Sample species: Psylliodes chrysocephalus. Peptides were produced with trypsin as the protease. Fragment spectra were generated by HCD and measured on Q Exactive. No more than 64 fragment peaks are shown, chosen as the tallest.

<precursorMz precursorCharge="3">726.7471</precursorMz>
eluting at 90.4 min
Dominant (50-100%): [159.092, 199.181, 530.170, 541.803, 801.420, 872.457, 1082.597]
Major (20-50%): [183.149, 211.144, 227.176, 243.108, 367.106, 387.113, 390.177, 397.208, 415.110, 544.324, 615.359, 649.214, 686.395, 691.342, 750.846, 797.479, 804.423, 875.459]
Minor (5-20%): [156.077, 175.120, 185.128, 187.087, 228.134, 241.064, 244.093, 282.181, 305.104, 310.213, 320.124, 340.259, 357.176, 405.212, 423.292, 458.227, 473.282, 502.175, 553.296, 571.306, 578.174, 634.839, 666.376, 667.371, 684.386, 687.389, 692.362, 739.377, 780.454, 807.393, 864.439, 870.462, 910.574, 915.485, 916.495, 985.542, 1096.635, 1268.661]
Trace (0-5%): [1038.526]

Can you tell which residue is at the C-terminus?
The residue is arginine (R).

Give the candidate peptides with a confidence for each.
IIITLNELWPLADAAANLAR
Conf.: secure, 99%

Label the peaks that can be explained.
[(175.120, "y1"), (473.282, "y4"), (544.324, "y5"), (615.359, "y6"), (686.395, "y7"), (801.420, "y8"), (872.457, "y9"), (985.542, "y10"), (1082.597, "y11"), (541.803, "y11²⁺"), (1268.661, "y12"), (634.839, "y12²⁺"), (227.176, "b2"), (340.259, "b3"), (797.479, "b7"), (910.574, "b8"), (1096.635, "b9"), (804.423, "y15-NH3²⁺"), (423.292, "b4-H2O"), (780.454, "b7-NH3"), (199.181, "a2"), (183.149, "int. PL-CO"), (185.128, "int. LA"), (211.144, "int. PL"), (228.134, "int. LN"), (244.093, "int. NE"), (282.181, "int. PLA"), (357.176, "int. LNE"), (397.208, "int. PLAD"), (458.227, "int. TLNE"), (159.092, "imm(W)")]